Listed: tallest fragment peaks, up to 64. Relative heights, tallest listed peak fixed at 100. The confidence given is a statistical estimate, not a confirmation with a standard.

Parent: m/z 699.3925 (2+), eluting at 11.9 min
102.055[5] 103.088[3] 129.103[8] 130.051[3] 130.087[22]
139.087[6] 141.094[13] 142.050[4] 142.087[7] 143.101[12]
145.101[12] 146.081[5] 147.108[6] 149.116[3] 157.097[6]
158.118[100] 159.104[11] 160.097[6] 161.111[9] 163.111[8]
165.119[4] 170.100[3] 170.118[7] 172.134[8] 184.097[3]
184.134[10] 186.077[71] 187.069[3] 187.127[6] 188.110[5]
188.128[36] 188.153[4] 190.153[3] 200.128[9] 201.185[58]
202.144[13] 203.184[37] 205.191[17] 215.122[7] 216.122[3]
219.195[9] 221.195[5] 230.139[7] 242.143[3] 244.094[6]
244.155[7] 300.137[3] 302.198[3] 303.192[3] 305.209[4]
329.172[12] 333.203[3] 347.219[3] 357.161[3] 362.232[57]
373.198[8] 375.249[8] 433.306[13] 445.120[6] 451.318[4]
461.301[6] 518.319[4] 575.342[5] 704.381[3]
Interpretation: [iTRAQ8plex]-GVGGEAGDK[iTRAQ8plex] - 0.90
Modifications: an iTRAQ 8-plex tag on the N-terminus and an iTRAQ 8-plex tag on K9
Error: -4.8 ppm
Observed mass: 1396.770 Da
Fragment matches: b1 362.232; a2 433.306; b2 461.301; b4 575.342; Imm-E 102.055; tag ion 305.209; y1 451.318; b3 518.319; b5 704.381

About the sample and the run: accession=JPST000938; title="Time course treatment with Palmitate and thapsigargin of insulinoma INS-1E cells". Sampled organism(s): Rattus rattus. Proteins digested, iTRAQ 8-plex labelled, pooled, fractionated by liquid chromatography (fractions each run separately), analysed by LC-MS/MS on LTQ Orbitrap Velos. Recorded for this sample: material: INS-1E insulinoma cells; strain: INS-1E. For digestion, trypsin was used. Instrument: LTQ Orbitrap Velos, HCD.